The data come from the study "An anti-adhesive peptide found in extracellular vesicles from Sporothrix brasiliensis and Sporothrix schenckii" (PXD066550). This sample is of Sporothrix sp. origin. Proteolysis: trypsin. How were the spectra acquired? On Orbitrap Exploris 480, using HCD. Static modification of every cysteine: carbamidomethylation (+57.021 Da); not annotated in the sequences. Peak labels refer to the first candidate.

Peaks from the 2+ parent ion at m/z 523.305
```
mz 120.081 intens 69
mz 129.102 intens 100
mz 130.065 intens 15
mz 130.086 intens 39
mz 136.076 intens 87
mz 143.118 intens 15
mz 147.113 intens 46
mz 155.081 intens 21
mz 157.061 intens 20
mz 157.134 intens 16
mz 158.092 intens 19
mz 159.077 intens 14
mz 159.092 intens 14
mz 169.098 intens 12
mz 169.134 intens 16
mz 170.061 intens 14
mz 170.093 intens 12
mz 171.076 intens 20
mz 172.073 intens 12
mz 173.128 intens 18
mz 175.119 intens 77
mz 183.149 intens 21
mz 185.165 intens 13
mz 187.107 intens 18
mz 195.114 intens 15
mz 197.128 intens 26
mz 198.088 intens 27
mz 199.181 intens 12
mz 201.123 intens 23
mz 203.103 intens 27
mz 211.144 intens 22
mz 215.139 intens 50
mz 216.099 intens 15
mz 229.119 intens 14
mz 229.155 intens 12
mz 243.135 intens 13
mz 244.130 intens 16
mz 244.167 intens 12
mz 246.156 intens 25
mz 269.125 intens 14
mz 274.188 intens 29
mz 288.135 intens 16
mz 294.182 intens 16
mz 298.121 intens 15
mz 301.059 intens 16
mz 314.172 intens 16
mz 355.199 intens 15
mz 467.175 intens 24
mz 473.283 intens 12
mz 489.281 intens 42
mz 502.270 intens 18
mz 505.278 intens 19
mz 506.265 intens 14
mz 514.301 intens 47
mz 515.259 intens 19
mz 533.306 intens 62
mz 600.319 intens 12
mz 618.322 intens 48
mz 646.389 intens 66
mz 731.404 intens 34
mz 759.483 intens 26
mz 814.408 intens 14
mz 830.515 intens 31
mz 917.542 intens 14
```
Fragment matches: 175.119 is y1, 533.306 is y5, 646.389 is y6, 759.483 is y7, 830.515 is y8, 917.542 is y9, 216.099 is b2, 158.092 is y1-NH3, 198.088 is b2-H2O, 269.125 is b3-H2O, 514.301 is p-H2O++
Likeliest peptide: QSALLSSALR (prob. 0.99)
Monoisotopic mass: 1044.5928 Da
Protein: Carbamoyl-phosphate synthase (URA2, A0ABP0BRH1)
Observed mass: 1044.595 Da